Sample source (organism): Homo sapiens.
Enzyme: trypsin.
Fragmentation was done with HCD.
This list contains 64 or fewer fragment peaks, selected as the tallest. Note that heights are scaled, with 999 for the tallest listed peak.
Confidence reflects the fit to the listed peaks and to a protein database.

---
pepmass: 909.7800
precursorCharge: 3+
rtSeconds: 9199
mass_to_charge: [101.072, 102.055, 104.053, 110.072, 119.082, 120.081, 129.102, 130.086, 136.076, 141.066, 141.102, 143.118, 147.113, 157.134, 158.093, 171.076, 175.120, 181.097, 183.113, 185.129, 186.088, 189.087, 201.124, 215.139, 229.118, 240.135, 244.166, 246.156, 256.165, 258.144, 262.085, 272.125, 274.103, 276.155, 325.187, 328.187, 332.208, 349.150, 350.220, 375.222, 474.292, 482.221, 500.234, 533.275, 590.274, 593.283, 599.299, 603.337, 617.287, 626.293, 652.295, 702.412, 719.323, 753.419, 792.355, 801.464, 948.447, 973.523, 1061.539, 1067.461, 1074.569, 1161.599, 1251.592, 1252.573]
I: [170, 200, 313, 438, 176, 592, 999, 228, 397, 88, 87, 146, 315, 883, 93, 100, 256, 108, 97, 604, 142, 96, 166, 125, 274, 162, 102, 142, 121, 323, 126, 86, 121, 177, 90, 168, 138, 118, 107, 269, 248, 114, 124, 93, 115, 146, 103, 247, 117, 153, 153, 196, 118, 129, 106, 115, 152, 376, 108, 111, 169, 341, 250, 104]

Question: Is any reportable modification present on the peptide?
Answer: Nope.

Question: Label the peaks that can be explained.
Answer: 147.11 is y1, 276.16 is y2, 375.22 is y3, 474.29 is y4, 603.34 is y5, 702.41 is y6, 801.46 is y7, 973.52 is y9, 1074.57 is y10, 1161.60 is y11, 185.13 is b2, 256.17 is b3, 533.28 is b5, 1251.59 is b12, 626.29 is b12²⁺, 129.10 is y1-H2O, 130.09 is y1-NH3, 258.14 is y2-H2O, 617.29 is b12-H2O²⁺, 157.13 is a2, 158.09 is internal-AN-CO, 171.08 is internal-TS-H2O, 183.11 is internal-LS-H2O, 186.09 is internal-AN, 189.09 is internal-TS, 201.12 is internal-LS, 229.12 is internal-VE, 272.13 is internal-GDV, 274.10 is internal-GSE, 328.19 is internal-VVE, 349.15 is internal-ANY, 102.06 is E immonium, 104.05 is M immonium, 136.08 is Y immonium

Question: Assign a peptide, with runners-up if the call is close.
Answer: AIANYEKTSGSEMALSTGDVVEVVEK
Confidence: confident

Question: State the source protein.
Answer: Putative neutrophil cytosol factor 1B (NCF1B, A6NI72), residues 164 to 189; it is shared, with other genes numbering 1.

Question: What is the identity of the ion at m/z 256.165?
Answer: The m/z 256.165 peak is b3, meaning the first 3 residues (AIA), charge 1+.

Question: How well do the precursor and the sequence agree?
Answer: The mass error is -5.1 ppm, as the calculated m/z is 909.7846.

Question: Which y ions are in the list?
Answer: y1, y2, y3, y4, y5, y6, y7, y9, y10 and y11.